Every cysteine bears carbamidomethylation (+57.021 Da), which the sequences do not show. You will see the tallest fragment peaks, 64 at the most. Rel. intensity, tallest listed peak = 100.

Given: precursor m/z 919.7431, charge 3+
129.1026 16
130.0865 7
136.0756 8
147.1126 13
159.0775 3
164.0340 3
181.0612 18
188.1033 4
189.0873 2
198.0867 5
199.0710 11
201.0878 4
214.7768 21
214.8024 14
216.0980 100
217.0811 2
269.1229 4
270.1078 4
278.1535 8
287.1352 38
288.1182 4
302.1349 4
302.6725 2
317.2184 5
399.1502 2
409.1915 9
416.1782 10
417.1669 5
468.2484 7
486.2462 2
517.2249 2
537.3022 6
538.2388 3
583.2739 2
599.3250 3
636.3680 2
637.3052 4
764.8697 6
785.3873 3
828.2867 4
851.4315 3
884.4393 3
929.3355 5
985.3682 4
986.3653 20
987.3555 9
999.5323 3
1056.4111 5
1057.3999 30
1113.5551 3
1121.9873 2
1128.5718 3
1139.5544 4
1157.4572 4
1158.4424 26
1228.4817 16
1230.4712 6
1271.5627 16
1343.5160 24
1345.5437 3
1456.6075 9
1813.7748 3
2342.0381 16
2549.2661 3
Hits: no reliable match
Precursor neutral mass: 2756.207 Da

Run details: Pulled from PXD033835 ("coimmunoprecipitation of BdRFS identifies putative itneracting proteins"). The biological material was derived from Brachypodium distachyon. The sample: material: leaf; health: healthy; extract: co-immunoprecipitation eluate, in-gel trypsin digest. Digestion was done with trypsin. Instrument: Q Exactive HF. Fragment m/z values are singly charged equivalents where a charge could be assigned, and as recorded otherwise.